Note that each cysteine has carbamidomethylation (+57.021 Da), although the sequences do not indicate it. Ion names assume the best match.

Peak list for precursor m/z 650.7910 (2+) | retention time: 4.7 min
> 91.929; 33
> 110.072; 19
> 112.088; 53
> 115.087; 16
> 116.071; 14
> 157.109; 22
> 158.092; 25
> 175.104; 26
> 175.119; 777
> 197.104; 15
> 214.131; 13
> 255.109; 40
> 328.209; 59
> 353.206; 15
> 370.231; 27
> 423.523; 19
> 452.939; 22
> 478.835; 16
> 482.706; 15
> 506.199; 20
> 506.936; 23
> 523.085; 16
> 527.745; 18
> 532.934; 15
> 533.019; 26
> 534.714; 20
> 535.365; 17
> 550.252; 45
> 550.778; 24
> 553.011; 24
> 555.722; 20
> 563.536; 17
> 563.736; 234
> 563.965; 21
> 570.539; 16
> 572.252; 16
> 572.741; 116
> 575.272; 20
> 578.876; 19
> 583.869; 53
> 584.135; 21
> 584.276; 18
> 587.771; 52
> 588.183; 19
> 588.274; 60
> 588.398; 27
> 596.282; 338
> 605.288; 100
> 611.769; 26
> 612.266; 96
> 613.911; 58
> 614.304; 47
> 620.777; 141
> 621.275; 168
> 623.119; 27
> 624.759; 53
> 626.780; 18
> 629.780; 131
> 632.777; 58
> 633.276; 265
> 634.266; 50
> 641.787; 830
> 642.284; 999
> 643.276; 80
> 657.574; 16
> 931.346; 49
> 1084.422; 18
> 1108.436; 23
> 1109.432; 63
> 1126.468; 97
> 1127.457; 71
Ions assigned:
mz,ion
175.119,y1 +R
931.346,y7
572.741,y9(2+) +GR
214.131,b2 +RG
370.231,b3 +R
1126.468,b9
563.736,b9(2+)
157.109,y1-H2O
158.092,y1-NH3
1127.457,y9-NH3
197.104,b2-NH3
353.206,b3-NH3
1109.432,b9-NH3
641.787,precursor-H2O(2+)
642.284,precursor-NH3(2+)
110.072,H immonium
112.088,R-NH3 immonium
Sequence: RGRPHCSCDR (0.90)
Mods: only the fixed ones | Calculated monoisotopic mass: 1299.5673 Da | Bonds covered: 4 of 9 | Source protein: Agrin (Agrn, A2ASQ1) | Position in protein: 304-313 | Taxon: Mus musculus | Order taken from the database: P4-D9

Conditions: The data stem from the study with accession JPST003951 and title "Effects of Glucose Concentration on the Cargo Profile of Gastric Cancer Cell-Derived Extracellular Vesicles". Material from Mus musculus was analysed. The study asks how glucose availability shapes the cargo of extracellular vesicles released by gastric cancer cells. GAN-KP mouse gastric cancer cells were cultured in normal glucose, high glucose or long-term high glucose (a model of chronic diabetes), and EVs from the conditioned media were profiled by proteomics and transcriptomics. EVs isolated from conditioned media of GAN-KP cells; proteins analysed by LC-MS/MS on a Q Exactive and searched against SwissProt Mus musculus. Sample conditions: strain: GAN-KP gastric cancer cells; material: extracellular vesicles from conditioned medium. Proteins were digested with trypsin. These spectra were measured on Q Exactive.